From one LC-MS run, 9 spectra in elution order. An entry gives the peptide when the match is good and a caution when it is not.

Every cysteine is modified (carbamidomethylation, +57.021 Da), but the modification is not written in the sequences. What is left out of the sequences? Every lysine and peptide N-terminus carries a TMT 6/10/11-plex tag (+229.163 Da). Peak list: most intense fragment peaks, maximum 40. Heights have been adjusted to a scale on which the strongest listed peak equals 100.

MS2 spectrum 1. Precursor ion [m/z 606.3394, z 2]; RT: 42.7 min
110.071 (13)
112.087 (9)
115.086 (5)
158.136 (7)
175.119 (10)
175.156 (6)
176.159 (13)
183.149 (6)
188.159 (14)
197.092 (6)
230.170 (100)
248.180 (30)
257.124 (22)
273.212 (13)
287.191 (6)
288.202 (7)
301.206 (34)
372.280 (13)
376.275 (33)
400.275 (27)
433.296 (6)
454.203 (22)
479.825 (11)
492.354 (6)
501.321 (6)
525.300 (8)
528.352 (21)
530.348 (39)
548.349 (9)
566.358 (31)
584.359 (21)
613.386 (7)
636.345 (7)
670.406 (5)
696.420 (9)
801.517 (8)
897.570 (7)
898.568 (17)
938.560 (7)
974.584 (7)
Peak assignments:
m/z 230.170: cleaved tag
m/z 530.348: y3
m/z 301.206: b1
m/z 376.275: y1
m/z 400.275: b2
m/z 584.359: b4-H3PO4
m/z 273.212: a1
m/z 372.280: a2
m/z 613.386: y4-H3PO4
m/z 501.321: b3
m/z 433.296: y2
Possible peptides:
- AVTT(ph)PGK | fairly confident
Mods: phosphorylation on T4; Elemental formula: C45[13C]8H93N10[15N]2O17P; Backbone bonds with an ion: 6 of 6; Protein match: Nucleolin (NCL, P19338); Residues the ladder does not order: none

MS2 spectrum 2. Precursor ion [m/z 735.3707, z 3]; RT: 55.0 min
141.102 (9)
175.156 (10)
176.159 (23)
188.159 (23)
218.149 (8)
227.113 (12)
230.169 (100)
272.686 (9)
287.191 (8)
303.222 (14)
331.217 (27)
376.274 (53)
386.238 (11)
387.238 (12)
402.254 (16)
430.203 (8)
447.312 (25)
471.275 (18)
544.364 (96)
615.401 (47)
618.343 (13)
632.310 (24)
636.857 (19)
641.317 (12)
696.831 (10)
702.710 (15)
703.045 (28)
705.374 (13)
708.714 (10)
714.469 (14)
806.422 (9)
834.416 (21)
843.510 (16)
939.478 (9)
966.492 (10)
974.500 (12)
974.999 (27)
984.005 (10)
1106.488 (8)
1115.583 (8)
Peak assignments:
m/z 230.169: cleaved tag
m/z 544.364: y3
m/z 376.274: y1
m/z 615.401: y4
m/z 703.045: p-H3PO4^3 iso1
m/z 331.217: b1
m/z 447.312: y2
m/z 632.310: b10-H3PO4^2
m/z 834.416: b6-H3PO4
m/z 636.857: y10^2
m/z 471.275: b3-H3PO4
m/z 843.510: y6
m/z 402.254: b2
m/z 702.710: p-H3PO4^3
m/z 714.469: y5
m/z 303.222: a1
m/z 618.343: b4-H3PO4
m/z 705.374: b5-H3PO4
m/z 696.831: b11-H3PO4^2
m/z 272.686: y3^2
m/z 430.203: internal SRAD
Possible peptides:
- TAS(ph)FSESRADEVAPAK | fairly confident
- TASFS(ph)ESRADEVAPAK | doubtful
Mods: phosphorylation on S3; Elemental formula: C86[13C]8H153N22[15N]2O34P; Backbone bonds with an ion: 9 of 15; Protein match: ATP-citrate synthase (ACLY, P53396); Residues the ladder does not order: S3-E6, S7-D10

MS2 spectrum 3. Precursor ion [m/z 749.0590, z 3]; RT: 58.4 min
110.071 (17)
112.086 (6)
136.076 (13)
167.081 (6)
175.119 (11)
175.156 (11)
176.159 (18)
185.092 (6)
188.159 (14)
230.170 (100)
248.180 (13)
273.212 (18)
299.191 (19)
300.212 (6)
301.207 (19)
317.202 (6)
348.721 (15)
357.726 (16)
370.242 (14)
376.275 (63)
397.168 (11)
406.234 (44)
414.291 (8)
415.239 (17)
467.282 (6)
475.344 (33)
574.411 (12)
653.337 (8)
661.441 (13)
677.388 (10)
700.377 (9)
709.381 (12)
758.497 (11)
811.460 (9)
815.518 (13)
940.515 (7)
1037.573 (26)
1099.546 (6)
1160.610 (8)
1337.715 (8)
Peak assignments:
m/z 230.170: cleaved tag
m/z 376.275: y1
m/z 406.234: b6-NH3^2
m/z 475.344: y2
m/z 301.207: b1
m/z 273.212: a1
m/z 357.726: b5^2
m/z 348.721: b5-H2O^2
m/z 136.076: Imm-Y
m/z 661.441: y4
m/z 815.518: y6
m/z 574.411: y3
m/z 758.497: y5
m/z 811.460: b6-NH3
m/z 414.291: b2
m/z 112.086: Imm-R-NH3
m/z 167.081: internal PS-H2O
m/z 185.092: internal PS
Possible peptides:
- AIRGSNEY(ph)TEGPSVVK | tentative
- AIRGSNEYT(ph)EGPSVVK | tentative
- AIRGS(ph)NEYTEGPSVVK | doubtful
Protein match: Protein sprouty homolog 1 (SPRY1, O43609)

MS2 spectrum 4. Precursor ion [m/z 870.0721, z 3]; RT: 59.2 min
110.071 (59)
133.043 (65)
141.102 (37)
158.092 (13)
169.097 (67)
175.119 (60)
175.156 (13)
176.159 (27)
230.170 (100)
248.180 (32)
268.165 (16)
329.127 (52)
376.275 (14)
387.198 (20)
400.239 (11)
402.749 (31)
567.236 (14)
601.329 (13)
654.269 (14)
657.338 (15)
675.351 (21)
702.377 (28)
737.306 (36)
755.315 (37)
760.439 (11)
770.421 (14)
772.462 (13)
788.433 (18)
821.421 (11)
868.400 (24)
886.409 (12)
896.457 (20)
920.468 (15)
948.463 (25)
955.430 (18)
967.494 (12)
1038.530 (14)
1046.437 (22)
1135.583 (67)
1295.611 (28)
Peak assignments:
m/z 230.170: cleaved tag
m/z 1135.583: y11
m/z 169.097: internal PA
m/z 133.043: Imm-C(cam)
m/z 175.119: y1
m/z 110.071: Imm-H
m/z 329.127: internal CPA
m/z 141.102: internal PA-CO
m/z 755.315: b5-H2O
m/z 1295.611: y12
m/z 702.377: y6
m/z 948.463: b7-H3PO4
m/z 868.400: b6-H2O
m/z 1046.437: b7
m/z 675.351: b5-H3PO4
m/z 896.457: y8
m/z 387.198: y3
m/z 788.433: b6-H3PO4
m/z 268.165: internal PAV
m/z 567.236: b3-H2O
m/z 1038.530: y10
m/z 654.269: b4-H2O
m/z 158.092: y1-NH3
m/z 601.329: y5
m/z 967.494: y9
m/z 886.409: b6
m/z 821.421: y7-H2O
m/z 400.239: b2-H3PO4
Possible peptides:
- ST(ph)SSTLCPAVCPAAGHTLTPDR | tentative
- S(ph)TSSTLCPAVCPAAGHTLTPDR | doubtful
- STS(ph)STLCPAVCPAAGHTLTPDR | doubtful
Protein match: Guanine nucleotide exchange factor for Rab-3A (RAB3IL1, Q8TBN0)

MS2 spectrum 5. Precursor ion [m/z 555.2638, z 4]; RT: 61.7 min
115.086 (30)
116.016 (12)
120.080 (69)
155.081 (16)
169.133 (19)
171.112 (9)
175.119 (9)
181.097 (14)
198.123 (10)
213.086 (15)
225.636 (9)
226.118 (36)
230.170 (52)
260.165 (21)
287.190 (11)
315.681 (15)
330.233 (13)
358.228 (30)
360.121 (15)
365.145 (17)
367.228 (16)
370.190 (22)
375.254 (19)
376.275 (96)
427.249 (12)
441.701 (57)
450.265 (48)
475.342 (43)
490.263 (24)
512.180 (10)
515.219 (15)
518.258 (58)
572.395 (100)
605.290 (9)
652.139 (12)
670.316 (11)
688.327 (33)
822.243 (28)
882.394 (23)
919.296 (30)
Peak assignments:
m/z 572.395: y3
m/z 376.275: y1
m/z 120.080: Imm-F
m/z 518.258: b3
m/z 230.170: cleaved tag
m/z 475.342: y2
m/z 226.118: internal PQ
m/z 688.327: b5-H3PO4
m/z 358.228: b2
m/z 490.263: a3
m/z 213.086: internal PD
m/z 360.121: internal PDM(ox)
m/z 330.233: a2
m/z 287.190: b1
m/z 198.123: internal PQ-CO
m/z 605.290: b4
Possible peptides:
- GACST(ph)PDM(ox)PQFEPVK | confident
Mods: phosphorylation on T5 and oxidation on M8; Elemental formula: C87[13C]8H151N20[15N]2O32PS2; Backbone bonds with an ion: 7 of 14; Protein match: Band 4.1-like protein 1 (EPB41L1, Q9H4G0); Residues the ladder does not order: T5-E12

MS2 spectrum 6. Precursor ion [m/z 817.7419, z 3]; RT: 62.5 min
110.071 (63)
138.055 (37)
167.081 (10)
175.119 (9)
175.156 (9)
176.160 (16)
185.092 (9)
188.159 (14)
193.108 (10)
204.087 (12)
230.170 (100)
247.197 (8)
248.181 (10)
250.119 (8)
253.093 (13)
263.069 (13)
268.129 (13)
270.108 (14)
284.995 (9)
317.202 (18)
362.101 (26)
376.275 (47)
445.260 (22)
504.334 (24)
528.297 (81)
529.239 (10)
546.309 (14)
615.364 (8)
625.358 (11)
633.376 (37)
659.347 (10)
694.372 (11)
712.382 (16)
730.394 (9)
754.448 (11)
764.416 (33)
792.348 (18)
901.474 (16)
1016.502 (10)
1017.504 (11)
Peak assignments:
m/z 230.170: cleaved tag
m/z 528.297: b3-H2O
m/z 110.071: Imm-H
m/z 376.275: y1
m/z 633.376: y3
m/z 764.416: y4
m/z 504.334: y2
m/z 445.260: b2
m/z 317.202: b1
m/z 712.382: b5-H2O
m/z 901.474: y5
m/z 546.309: b3
m/z 253.093: internal DH
m/z 1017.504: y6 iso1
m/z 167.081: internal PS-H2O
m/z 1016.502: y6
m/z 185.092: internal PS
m/z 730.394: b5
m/z 615.364: y3-H2O
Possible peptides:
- SQTPSPS(ph)TLNIDHMEQK | doubtful
- SQTPS(ph)PSTLNIDHMEQK | doubtful
- SQTPSPST(ph)LNIDHMEQK | doubtful
- SQT(ph)PSPSTLNIDHMEQK | doubtful
Protein match: Ral GTPase-activating protein subunit alpha-1 (RALGAPA1, Q6GYQ0)

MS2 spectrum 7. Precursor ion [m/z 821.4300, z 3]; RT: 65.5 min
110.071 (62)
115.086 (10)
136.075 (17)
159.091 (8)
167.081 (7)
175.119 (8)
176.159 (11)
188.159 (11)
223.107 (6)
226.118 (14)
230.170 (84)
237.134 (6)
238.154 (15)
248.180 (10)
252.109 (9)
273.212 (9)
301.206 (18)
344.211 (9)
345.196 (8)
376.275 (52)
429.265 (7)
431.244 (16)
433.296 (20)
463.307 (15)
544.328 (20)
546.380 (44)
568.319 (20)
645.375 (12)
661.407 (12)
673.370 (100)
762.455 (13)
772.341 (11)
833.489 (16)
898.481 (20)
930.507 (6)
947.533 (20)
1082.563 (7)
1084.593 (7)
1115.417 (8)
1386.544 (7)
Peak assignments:
m/z 673.370: b4
m/z 230.170: cleaved tag
m/z 110.071: Imm-H
m/z 376.275: y1
m/z 546.380: y3
m/z 898.481: b6
m/z 544.328: b3
m/z 947.533: y7
m/z 833.489: y6
m/z 431.244: b2
m/z 226.118: internal PQ
m/z 762.455: y5
m/z 645.375: a4
m/z 661.407: y4
m/z 252.109: internal HN
m/z 344.211: b1
m/z 1084.593: y8
m/z 1082.563: b8-H3PO4
m/z 237.134: internal VH
m/z 930.507: y7-NH3
Possible peptides:
- NSLEPQTT(ph)VVHNATDGIK | tentative
- NSLEPQT(ph)TVVHNATDGIK | tentative
Protein match: Isoform 9 of Calcium/calmodulin-dependent protein kinase type II subunit gamma (CAMK2G, Q13555-9)

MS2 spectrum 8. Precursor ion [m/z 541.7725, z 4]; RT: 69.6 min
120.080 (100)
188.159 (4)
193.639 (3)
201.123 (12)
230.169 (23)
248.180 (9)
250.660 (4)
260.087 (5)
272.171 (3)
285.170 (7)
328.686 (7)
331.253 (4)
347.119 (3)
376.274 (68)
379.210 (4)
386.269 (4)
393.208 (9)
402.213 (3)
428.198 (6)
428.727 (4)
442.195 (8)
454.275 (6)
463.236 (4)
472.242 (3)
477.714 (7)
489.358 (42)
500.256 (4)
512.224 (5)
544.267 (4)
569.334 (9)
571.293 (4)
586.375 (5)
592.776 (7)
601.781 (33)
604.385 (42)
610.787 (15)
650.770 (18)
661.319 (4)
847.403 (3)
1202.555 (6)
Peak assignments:
m/z 120.080: Imm-F
m/z 376.274: y1
m/z 489.358: y2
m/z 604.385: y3
m/z 601.781: b10-H3PO4^2
m/z 230.169: cleaved tag
m/z 650.770: b10^2
m/z 569.334: b3-H3PO4
m/z 393.208: b5-H3PO4^2
m/z 442.195: b5^2
m/z 477.714: b6^2
m/z 285.170: b3-H3PO4^2
m/z 328.686: b4-H3PO4^2
m/z 1202.555: b10-H3PO4
m/z 586.375: y3-H2O
m/z 260.087: internal SGD
m/z 512.224: b7-H2O^2
m/z 386.269: b1
m/z 544.267: b9-H3PO4^2
m/z 428.727: b6-H3PO4^2
m/z 250.660: b2^2
m/z 472.242: b7-H3PO4^2
m/z 193.639: b1^2
m/z 347.119: internal SSGD
Possible peptides:
- RNS(ph)SEASSGDFLDLK | fairly confident
Mods: phosphorylation on S3; Elemental formula: C83[13C]8H149N22[15N]2O34P; Backbone bonds with an ion: 8 of 14; Protein match: Jupiter microtubule associated homolog 1 (JPT1, Q9UK76); Residues the ladder does not order: S3-E5, S7-D10, F11-L12

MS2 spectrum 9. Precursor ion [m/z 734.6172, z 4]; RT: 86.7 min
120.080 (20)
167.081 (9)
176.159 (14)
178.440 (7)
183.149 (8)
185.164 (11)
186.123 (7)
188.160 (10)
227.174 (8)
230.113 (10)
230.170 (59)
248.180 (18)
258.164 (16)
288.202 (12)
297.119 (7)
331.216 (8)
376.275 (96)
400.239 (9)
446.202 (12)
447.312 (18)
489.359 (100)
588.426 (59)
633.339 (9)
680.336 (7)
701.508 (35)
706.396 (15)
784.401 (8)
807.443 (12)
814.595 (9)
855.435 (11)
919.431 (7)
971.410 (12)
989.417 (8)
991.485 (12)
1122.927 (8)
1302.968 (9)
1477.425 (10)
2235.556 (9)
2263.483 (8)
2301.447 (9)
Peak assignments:
m/z 489.359: y2
m/z 376.275: y1
m/z 230.170: cleaved tag
m/z 588.426: y3
m/z 701.508: y4
m/z 400.239: b2-H3PO4
m/z 814.595: y5
m/z 331.216: b1
m/z 989.417: b7-H3PO4
m/z 784.401: y17^3
m/z 227.174: internal LL
Possible peptides:
- TS(ph)SEEEDS(ph)RREEPSLLLVLK | tentative
- TS(ph)SEEEDSRREEPS(ph)LLLVLK | doubtful
- TSS(ph)EEEDS(ph)RREEPSLLLVLK | doubtful
- TS(ph)S(ph)EEEDSRREEPSLLLVLK | doubtful

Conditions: The origin of the sample is Homo sapiens. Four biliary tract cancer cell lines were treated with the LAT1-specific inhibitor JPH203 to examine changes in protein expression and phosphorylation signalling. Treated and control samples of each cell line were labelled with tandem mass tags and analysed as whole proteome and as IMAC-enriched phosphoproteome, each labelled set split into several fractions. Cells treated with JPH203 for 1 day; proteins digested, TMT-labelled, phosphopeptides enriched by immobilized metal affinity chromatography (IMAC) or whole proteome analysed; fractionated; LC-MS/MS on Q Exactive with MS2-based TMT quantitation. The enzyme used for digestion was trypsin. Instrument used: Q Exactive.